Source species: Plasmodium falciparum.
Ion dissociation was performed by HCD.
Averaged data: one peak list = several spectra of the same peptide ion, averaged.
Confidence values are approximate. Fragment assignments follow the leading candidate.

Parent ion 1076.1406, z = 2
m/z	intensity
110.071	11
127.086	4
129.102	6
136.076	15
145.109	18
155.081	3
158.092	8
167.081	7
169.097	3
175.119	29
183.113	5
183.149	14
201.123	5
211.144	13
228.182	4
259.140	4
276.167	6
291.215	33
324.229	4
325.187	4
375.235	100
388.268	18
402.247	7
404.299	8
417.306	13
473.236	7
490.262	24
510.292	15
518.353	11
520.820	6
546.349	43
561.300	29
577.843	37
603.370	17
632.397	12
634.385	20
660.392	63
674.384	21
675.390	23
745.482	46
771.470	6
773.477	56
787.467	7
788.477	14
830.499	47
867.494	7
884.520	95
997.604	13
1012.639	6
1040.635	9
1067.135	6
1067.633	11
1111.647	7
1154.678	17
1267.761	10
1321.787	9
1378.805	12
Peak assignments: 175.119 = y1, 276.167 = y2, 375.235 = y3, 490.262 = y4, 561.300 = y5, 674.384 = y6, 787.467 = y7, 884.520 = y8, 997.604 = y9, 1111.647 = y10, 1321.787 = y12, 1378.805 = y13, 417.306 = b1, 546.349 = b2, 603.370 = b3, 660.392 = b4, 773.477 = b5, 830.499 = b6, 1040.635 = b8, 1154.678 = b9, 577.843 = b9++, 1267.761 = b10, 634.385 = b10++, 158.092 = y1-NH3, 259.140 = y2-NH3, 473.236 = y4-NH3, 867.494 = y8-NH3, 518.353 = a2, 632.397 = a4, 745.482 = a5, 1012.639 = a8, 1067.135 = prec-H2O++, 1067.633 = prec-NH3++, 127.086 = int GP-CO, 155.081 = int GP, 183.113 = int VT-H2O, 183.149 = int PL-CO, 201.123 = int VT, 211.144 = int PL, 324.229 = int IPL, 325.187 = int PLN, 510.292 = int PLLAD, 145.109 = cleaved tag
Candidates, best first: {"(itraq4)-K(itraq4)EGGLGPLNIPLLADVTR": "99%"}
Modifications: an iTRAQ 4-plex tag on the N-terminus and an iTRAQ 4-plex tag on K1
Formula: C91[13C]6H167N25[15N]2O27
Calculated monoisotopic mass: 2150.2667 Da
Cleavages seen: 16 of 17
Residues the ladder does not order: P7-L8